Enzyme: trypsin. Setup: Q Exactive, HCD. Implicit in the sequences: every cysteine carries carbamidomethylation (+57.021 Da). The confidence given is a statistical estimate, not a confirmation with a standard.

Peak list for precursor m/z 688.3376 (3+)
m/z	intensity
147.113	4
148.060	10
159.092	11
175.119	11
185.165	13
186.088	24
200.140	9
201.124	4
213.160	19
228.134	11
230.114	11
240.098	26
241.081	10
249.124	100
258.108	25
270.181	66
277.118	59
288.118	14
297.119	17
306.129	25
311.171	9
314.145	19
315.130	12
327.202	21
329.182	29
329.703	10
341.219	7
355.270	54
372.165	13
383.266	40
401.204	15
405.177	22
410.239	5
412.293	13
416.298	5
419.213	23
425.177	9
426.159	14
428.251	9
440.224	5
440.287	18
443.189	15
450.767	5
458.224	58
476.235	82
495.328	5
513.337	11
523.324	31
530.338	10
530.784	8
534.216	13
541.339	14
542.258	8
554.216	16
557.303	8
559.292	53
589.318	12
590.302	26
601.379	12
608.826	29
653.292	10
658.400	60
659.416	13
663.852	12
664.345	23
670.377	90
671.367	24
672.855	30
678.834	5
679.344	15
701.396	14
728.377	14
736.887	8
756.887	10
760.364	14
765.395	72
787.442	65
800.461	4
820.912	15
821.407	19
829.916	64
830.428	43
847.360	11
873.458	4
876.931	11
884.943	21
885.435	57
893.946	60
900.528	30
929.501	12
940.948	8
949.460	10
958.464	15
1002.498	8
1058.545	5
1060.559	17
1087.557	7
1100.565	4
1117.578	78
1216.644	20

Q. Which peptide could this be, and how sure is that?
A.
* FEQEGQQVGCIEGANLRK: 0.99

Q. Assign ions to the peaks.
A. 147.113 y1, 186.088 int. GQ, 200.140 y3-NH3^2+, 228.134 int. QV, 230.114 int. EQ-CO, 240.098 int. EQ-H2O, 249.124 a2, 258.108 int. EQ, 277.118 b2, 297.119 int. QEG-H2O, 314.145 int. GQQ, 315.130 int. QEG, 329.703 y6^2+, 405.177 b3, 416.298 y3, 443.189 int. QEGQ, 450.767 y8^2+, 530.338 y4, 530.784 y9^2+, 534.216 b4, 559.292 y10^2+, 601.379 y5, 608.826 y11^2+, 658.400 y6, 663.852 y12-H2O^2+, 664.345 y12-NH3^2+, 672.855 y12^2+, 728.377 y13-NH3^2+, 736.887 y13^2+, 756.887 y14-NH3^2+, 765.395 y14^2+, 787.442 y7, 820.912 y15-H2O^2+, 821.407 y15-NH3^2+, 829.916 y15^2+, 847.360 b7, 884.943 y16-H2O^2+, 885.435 y16-NH3^2+, 893.946 y16^2+, 900.528 y8, 949.460 y17-H2O^2+, 958.464 y17^2+, 1060.559 y9, 1117.578 y10, 1216.644 y11

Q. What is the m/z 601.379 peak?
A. m/z 601.379 = y5; the last 5 residues (ANLRK), charge 1+.

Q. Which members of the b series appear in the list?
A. b2, b3, b4 and b7.